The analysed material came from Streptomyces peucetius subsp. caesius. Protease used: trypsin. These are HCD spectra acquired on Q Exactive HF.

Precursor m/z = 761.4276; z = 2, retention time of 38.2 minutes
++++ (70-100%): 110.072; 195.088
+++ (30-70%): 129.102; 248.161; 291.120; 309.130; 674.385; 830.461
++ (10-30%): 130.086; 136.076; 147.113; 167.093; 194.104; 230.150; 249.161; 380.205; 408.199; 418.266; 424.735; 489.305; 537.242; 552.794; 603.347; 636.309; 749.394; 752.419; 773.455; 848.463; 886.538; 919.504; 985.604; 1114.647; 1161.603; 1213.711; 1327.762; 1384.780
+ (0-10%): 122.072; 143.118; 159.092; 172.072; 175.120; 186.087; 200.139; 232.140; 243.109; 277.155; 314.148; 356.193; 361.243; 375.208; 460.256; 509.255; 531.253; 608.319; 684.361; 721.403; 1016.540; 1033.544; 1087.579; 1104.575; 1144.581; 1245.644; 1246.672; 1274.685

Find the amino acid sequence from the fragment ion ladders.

From precursor m/z 761.4276 and charge 2+, the neutral mass comes to 1520.841 Da.

y-ion ladder, read starting at the C-terminus, from H2O plus a proton (19.018):
y1 147.113: +128.095 = K
y2 248.161: +101.048 = T
y3 361.243: +113.082 = L/I
y4 418.266: +57.023 = G
y5 489.305: +71.039 = A
y6 603.347: +114.042 = N
y7 674.385: +71.038 = A
y8 773.455: +99.070 = V
y9 886.538: +113.083 = L/I
y10 985.604: +99.066 = V
y11 1114.647: +129.043 = E
y12 1213.711: +99.064 = V
y13 1327.762: +114.051 = N
y14 1384.780: +57.018 = G
The whole peptide (MH+) lies 137.07 above the last y ion, matching H

b series | from N-terminus | start H+ (1.007):
b2 195.088: +194.081 = a gap that may be G + H (this step gives no order)
b3 309.130: +114.042 = N
b4 408.199: +99.069 = V
b5 537.242: +129.043 = E
b6 636.309: +99.067 = V
b7 749.394: +113.085 = L/I
b8 848.463: +99.069 = V
b9 919.504: +71.041 = A
b10 1033.544: +114.040 = N
b11 1104.575: +71.031 = A
b12 1161.603: +57.028 = G
b13 1274.685: +113.082 = L/I
Remaining mass between the last b ion and MH+ - H2O: 229.15 = a gap that may be K + T (this step gives no order)

The match is the peptide HGNVEVLVANAGITK. Its calculated mass is 1520.831 Da. Telling L from I takes more than these masses.

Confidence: very high
Assignments: 147.113 -> y1; 248.161 -> y2; 361.243 -> y3; 418.266 -> y4; 489.305 -> y5; 603.347 -> y6; 674.385 -> y7; 773.455 -> y8; 886.538 -> y9; 985.604 -> y10; 1114.647 -> y11; 1213.711 -> y12; 1327.762 -> y13; 1384.780 -> y14; 195.088 -> b2; 309.130 -> b3; 408.199 -> b4; 537.242 -> b5; 636.309 -> b6; 749.394 -> b7; 848.463 -> b8; 424.735 -> b8++; 919.504 -> b9; 460.256 -> b9++; 1033.544 -> b10; 1104.575 -> b11; 552.794 -> b11++; 1161.603 -> b12; 1274.685 -> b13; 129.102 -> y1-H2O; 130.086 -> y1-NH3; 230.150 -> y2-H2O; 291.120 -> b3-H2O; 1144.581 -> b12-NH3; 167.093 -> a2; 380.205 -> a4; 608.319 -> a6; 721.403 -> a7; 752.419 -> prec-H2O++; 172.072 -> GN internal; 186.087 -> AN internal; 243.109 -> NAG internal; 314.148 -> ANAG internal; 356.193 -> VANA internal; 110.072 -> imm H